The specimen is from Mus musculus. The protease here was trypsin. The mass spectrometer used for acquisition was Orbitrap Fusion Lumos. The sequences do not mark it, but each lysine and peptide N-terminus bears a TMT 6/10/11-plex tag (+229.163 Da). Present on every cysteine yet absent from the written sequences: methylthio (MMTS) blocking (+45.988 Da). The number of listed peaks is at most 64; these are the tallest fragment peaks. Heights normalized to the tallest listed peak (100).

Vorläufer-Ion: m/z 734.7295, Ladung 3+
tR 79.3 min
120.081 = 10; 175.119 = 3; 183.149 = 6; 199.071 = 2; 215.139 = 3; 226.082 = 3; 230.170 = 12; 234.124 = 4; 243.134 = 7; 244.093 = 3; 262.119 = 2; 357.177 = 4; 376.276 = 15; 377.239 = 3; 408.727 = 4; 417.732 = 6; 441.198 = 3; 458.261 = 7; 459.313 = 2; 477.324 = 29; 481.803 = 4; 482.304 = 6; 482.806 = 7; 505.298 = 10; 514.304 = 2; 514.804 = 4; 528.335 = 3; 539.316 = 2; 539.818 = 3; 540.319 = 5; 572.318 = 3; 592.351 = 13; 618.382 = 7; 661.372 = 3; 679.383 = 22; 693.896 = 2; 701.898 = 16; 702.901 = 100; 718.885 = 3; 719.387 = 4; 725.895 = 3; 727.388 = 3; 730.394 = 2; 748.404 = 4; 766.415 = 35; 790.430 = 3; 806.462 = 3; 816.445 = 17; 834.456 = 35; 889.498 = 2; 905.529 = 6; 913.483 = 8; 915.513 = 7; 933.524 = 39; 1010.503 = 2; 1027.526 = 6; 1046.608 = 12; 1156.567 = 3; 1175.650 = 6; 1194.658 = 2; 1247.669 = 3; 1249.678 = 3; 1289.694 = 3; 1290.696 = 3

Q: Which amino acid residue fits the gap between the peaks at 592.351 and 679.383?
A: They sit 87.032 apart, and that matches serine (S) (residue mass 87.032).

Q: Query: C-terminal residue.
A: K, lysine.

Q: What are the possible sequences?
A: FQLDTVLQ[Deamidated]NFSSDTK
How sure: almost certain, 99%

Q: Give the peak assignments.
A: 933.524 b6, 834.456 b5, 766.415 y5, 477.324 y2, 679.383 y4, 816.445 b5-H2O, 376.276 y1, 592.351 y3, 230.170 cleaved tag, 1046.608 b7, 120.081 immonium F, 505.298 b2, 913.483 y6, 915.513 b6-H2O, 618.382 b3, 243.134 internal-LQ[Deamidated], 905.529 a6, 1175.650 b8, 1027.526 y7, 748.404 y5-H2O, 234.124 internal-NF-CO, 357.177 internal-QLD, 377.239 b1, 1290.696 b9 isotope, 1289.694 b9, 661.372 y4-H2O, 1156.567 y8, 244.093 internal-Q[Deamidated]N, 806.462 a5, 215.139 internal-LQ[Deamidated]-CO, 459.313 y2-H2O, 1010.503 y7-NH3, 262.119 internal-NF

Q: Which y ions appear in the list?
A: y1, y2, y3, y4, y5, y6, y7 and y8.

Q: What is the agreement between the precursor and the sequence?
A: Theoretical m/z = 734.7280, thus error = +2.0 ppm.